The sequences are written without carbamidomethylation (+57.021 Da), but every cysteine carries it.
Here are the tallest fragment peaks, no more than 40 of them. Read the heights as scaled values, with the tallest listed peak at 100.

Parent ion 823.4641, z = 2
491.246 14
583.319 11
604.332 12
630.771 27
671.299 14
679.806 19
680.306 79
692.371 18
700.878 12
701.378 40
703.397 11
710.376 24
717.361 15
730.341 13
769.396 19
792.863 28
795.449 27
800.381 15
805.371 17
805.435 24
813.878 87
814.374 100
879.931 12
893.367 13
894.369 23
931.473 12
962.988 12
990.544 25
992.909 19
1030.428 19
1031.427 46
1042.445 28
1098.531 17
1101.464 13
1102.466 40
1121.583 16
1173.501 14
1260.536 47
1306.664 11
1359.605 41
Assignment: LILGQMSTVVLDTQK, 90%
Elemental formula: C72H128N18O23S; Intensity explained: 15%; Backbone bonds with an ion: 7 of 14; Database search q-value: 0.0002; Source protein: Epimerase family protein SAV0769 (SAV0769, Q99VK8); Location: 258-272; Residues whose order the peaks leave open: G4-Q5, S7-V9, D12-K15
Labelled peaks:
mz,ion
491.25,y4
604.33,y5
701.38,y13-H2O^2
703.40,y6
710.38,y13^2
990.54,y9
1121.58,y10
1306.66,y12

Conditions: The sample originates from Staphylococcus aureus. Sample conditions: strain: USA300 JE2; material: cells; medium: tryptic soy agar with 100 mM MgCl2; time: 24 h growth; extract: streptavidin enrichment of probe-labelled proteins. Protein digestion was performed with trypsin. Mass spectrometer LTQ Orbitrap, fragmentation CID.